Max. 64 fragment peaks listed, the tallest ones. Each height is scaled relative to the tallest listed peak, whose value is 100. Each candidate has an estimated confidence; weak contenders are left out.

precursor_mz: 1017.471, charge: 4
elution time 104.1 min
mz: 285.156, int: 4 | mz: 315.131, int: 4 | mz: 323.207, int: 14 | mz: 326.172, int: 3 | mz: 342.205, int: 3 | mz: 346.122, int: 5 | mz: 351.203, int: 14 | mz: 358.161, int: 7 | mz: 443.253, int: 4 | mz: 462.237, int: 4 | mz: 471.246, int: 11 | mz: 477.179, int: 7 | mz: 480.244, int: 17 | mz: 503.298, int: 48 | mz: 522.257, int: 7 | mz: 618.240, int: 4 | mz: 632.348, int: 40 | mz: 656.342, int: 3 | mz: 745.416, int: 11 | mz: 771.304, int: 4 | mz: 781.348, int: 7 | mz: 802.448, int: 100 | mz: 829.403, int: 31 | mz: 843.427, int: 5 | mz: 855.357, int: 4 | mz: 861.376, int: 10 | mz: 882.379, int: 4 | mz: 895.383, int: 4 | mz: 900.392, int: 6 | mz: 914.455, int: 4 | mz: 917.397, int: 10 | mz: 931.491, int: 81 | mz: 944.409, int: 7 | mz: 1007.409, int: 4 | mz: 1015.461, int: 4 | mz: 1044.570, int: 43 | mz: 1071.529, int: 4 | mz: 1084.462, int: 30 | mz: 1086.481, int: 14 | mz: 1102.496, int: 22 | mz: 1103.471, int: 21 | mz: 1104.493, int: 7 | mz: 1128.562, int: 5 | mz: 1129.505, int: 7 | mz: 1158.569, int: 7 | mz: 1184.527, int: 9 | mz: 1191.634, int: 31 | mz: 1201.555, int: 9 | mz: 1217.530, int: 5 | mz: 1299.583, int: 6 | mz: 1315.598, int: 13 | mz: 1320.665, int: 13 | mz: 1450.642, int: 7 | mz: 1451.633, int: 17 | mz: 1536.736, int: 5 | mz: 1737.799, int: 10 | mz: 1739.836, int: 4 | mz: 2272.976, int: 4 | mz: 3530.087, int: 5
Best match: ELAENC(cam)TVNAVNPGPVEGPM(ox)YASNSEEFLEGIEGWIK
Est. probability: 90%
Mods: carbamidomethylation on C6 and oxidation on M20; Source protein: Ketoreductase domain-containing protein (SMACR_05535, A0A8S8ZXI2); Residues: 184-220; Organism: Sordaria macrospora; Observed mass: 4065.855 Da; Residues whose order the peaks leave open: E1-V8, N9-A10, P13-G14, P15-A22, S23-N24, S25-E26, G34-K37
Peak labels:
int. VNA 285.156
int. AEN 315.131
int. PVE 326.172
int. SEE 346.122
int. PGPV 351.203
int. PGPVE 480.244
y4+ 503.298
y5+ 632.348
y6+ 745.416
y7+ 802.448
b8-NH3+ 900.392
y8-NH3+ 914.455
b8+ 917.397
y8+ 931.491
y9+ 1044.570
b10-H2O+ 1084.462
b10+ 1102.496
b11-NH3+ 1184.527
y10+ 1191.634
b11+ 1201.555
y23++ 1299.583
b12+ 1315.598
y11+ 1320.665
b14-H2O+ 1451.633
y13+ 1536.736
y15+ 1737.799

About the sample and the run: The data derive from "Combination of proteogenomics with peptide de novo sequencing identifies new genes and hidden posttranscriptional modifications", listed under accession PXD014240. Sample species: Sordaria macrospora. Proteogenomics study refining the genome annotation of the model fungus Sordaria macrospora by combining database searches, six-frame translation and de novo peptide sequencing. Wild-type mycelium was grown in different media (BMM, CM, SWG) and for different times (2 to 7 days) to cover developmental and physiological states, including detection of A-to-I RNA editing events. Conditions of this sample: strain: R19027 (wild type); genotype: wild type; genome: PRJNA391581; material: mycelium; time: 7 days; medium: BMM liquid medium; method: trypsin digestion, pH 8. Digestion of the proteins employed trypsin.